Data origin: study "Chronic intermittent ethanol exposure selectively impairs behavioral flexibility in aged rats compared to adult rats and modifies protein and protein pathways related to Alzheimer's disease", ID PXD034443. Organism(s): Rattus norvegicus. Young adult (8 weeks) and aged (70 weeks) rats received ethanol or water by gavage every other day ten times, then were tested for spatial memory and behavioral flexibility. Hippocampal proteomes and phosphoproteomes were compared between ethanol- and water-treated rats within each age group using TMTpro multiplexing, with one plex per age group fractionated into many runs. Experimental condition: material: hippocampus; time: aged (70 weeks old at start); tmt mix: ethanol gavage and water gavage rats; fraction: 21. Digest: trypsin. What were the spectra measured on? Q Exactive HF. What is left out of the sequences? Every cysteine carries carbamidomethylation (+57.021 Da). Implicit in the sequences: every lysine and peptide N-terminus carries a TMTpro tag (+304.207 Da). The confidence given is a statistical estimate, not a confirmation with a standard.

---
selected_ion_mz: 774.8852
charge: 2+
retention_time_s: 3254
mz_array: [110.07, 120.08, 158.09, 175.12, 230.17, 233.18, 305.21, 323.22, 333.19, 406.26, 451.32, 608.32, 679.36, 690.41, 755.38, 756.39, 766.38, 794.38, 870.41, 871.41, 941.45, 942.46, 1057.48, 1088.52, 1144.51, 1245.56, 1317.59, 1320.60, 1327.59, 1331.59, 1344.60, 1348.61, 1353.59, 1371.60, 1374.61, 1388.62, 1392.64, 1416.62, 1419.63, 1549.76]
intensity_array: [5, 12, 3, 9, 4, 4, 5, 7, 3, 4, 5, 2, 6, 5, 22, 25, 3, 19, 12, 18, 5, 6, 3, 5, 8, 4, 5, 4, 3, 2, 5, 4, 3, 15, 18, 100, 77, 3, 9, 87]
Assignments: imm F at 120.08; y1-NH3+ at 158.09; y1+ at 175.12; cleaved tag at 305.21; y3+ at 333.19; b1+ at 406.26; y5+ at 608.32; b4+ at 679.36; y6+ at 755.38; prec-NH3++ at 766.38; b5+ at 794.38; y7+ at 870.41; b6+ at 941.45; b6+ isotope at 942.46; b7+ at 1088.52
Top candidate: TSADDFFQGTR
Certainty: very strong
Error: +1.1 ppm | Matched intensity: 22% | Backbone bonds with an ion: 7 of 10 | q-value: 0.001 | Protein's organism: Rattus norvegicus | Measured neutral mass: 1547.756 Da | Stretches of unproven order: S2-D4, G9-T10